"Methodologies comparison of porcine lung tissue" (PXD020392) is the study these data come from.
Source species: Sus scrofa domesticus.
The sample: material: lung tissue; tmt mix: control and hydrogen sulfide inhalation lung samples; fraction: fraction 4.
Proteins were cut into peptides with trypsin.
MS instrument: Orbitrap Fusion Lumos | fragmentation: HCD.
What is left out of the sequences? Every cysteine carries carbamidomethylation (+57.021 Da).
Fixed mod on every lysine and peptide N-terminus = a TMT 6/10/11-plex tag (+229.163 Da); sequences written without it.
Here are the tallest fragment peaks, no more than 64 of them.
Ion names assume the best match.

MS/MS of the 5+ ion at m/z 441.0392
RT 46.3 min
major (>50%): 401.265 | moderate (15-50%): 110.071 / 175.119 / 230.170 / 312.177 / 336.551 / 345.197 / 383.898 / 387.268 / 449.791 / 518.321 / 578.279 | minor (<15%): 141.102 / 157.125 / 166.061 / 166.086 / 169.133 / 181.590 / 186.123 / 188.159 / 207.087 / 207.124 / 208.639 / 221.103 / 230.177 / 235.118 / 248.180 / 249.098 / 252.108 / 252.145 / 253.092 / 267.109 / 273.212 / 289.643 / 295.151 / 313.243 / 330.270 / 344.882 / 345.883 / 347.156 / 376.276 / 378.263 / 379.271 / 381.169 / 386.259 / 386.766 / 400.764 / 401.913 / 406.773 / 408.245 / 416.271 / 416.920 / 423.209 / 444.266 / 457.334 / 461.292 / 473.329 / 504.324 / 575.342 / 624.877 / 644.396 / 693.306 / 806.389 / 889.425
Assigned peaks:
* 110.071 = immonium H
* 175.119 = y1
* 207.124 = PH-CO internal
* 230.170 = whole tag
* 235.118 = PH internal
* 249.098 = HE-H2O internal
* 252.108 = HN internal
* 253.092 = DH internal
* 267.109 = HE internal
* 289.643 = y4++
* 295.151 = y2-NH3
* 312.177 = y2
* 345.197 = b1
* 345.883 = b5+++
* 347.156 = y5++
* 383.898 = b6+++
* 401.265 = b3++
* 416.271 = a2
* 416.920 = b7+++
* 423.209 = y3-H2O
* 444.266 = b2
* 449.791 = b4++
* 457.334 = VK internal
* 518.321 = b5++
* 575.342 = b6++
* 578.279 = y4
* 624.877 = b7++
* 693.306 = y5
* 806.389 = y6
* 889.425 = y7-CH4SO
Peptide: DVKPHNVM(+15.99)IDHEHR
Conf.: confident, 99%
Modifications: oxidation on M8 | Monoisotopic mass: 2200.1577 Da | Precursor mass error: +0.9 ppm | Backbone bonds with an ion: 12 of 13 | Measured neutral mass: 2200.160 Da | Order not shown by the fragments: H11-E12